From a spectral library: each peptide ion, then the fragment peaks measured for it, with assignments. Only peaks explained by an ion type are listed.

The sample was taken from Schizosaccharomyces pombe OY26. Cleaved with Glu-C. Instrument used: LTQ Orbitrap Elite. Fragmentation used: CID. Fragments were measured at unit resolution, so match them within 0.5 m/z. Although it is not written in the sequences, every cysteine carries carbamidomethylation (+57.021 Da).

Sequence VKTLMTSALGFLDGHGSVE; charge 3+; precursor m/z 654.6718
(566.00 4) = y11++,
(585.30 7) = y6+,
(700.31 24) = y7+,
(701.28 5) = y7+ isotope,
(813.39 14) = y8+,
(814.35 7) = y8+ isotope,
(832.42 4) = b8+,
(849.66 23) = b17-H2O++,
(858.64 58) = b17++,
(899.24 22) = b18-H2O++,
(908.23 100) = b18++,
(945.50 6) = b9+,
(960.52 5) = y9+,
(1017.45 9) = y10+
Match probability: 99%

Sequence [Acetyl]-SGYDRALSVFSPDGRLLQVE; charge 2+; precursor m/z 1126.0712
(621.28 5) = b5+,
(675.33 9) = b6-NH3+,
(805.37 4) = b7+,
(814.46 100) = y7+,
(815.46 33) = y7+ isotope,
(894.32 52) = y16++,
(929.65 4) = y8+,
(973.53 11) = b9-H2O+,
(991.53 4) = b9+,
(1003.30 13) = b18++,
(1026.64 8) = y9+,
(1027.54 4) = y9+ isotope,
(1061.60 9) = y19++,
(1225.62 7) = b11+,
(1226.79 4) = b11+ isotope,
(1260.61 7) = y11+,
(1359.79 5) = y12+,
(1419.70 7) = b13-H2O+,
(1437.68 66) = b13+,
(1438.69 51) = b13+ isotope,
(1446.77 7) = y13+,
(1447.65 8) = y13+ isotope,
(1633.84 4) = b15-NH3+
Match probability: 99%

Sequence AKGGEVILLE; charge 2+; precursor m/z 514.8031
(147.94 8) = y1+,
(261.11 39) = y2+,
(374.22 14) = y3+,
(384.76 16) = b8++,
(426.29 5) = b5-NH3+,
(441.30 12) = b9++,
(443.22 8) = b5+,
(487.32 14) = y4+,
(488.32 4) = y4+ isotope,
(542.26 23) = b6+,
(543.29 5) = b6+ isotope,
(586.31 5) = y5+,
(655.38 60) = b7+,
(656.33 13) = b7+ isotope,
(768.43 100) = b8+,
(769.45 30) = b8+ isotope,
(829.42 5) = y8+,
(881.50 73) = b9+,
(882.47 28) = b9+ isotope
Match probability: 99%